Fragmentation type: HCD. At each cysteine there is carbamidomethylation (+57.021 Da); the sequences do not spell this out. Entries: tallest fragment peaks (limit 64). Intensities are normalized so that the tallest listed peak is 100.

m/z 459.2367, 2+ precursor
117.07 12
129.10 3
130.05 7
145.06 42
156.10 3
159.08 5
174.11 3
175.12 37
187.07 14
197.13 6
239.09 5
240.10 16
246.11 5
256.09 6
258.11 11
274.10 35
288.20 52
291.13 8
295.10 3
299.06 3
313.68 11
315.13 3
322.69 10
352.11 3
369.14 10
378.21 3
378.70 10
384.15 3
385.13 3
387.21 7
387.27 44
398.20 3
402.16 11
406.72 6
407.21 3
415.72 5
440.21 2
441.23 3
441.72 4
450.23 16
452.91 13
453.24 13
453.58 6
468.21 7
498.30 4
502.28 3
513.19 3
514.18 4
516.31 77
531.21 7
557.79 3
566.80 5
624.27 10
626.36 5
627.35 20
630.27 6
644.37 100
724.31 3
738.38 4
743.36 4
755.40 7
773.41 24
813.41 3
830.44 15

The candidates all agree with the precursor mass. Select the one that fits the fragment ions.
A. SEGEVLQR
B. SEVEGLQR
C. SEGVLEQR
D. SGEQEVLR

Candidate D. Matched b and y ions per candidate: 7 for A, 4 for B, 7 for C and 16 for D.

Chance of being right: 99%
Ion assignments: 175.12 [y1] | 288.20 [y2] | 387.27 [y3] | 516.31 [y4] | 644.37 [y5] | 322.69 [y5++] | 773.41 [y6] | 387.21 [y6++] | 830.44 [y7] | 415.72 [y7++] | 145.06 [b2] | 274.10 [b3] | 402.16 [b4] | 531.21 [b5] | 630.27 [b6] | 743.36 [b7] | 498.30 [y4-H2O] | 626.36 [y5-H2O] | 627.35 [y5-NH3] | 313.68 [y5-H2O++] | 755.40 [y6-H2O] | 378.21 [y6-H2O++] | 378.70 [y6-NH3++] | 813.41 [y7-NH3] | 406.72 [y7-H2O++] | 407.21 [y7-NH3++] | 256.09 [b3-H2O] | 384.15 [b4-H2O] | 385.13 [b4-NH3] | 513.19 [b5-H2O] | 514.18 [b5-NH3] | 117.07 [a2] | 246.11 [a3] | 450.23 [prec-H2O++] | 159.08 [internal GE-CO] | 187.07 [internal GE] | 240.10 [internal EQ-H2O] | 258.11 [internal EQ] | 315.13 [internal GEQ]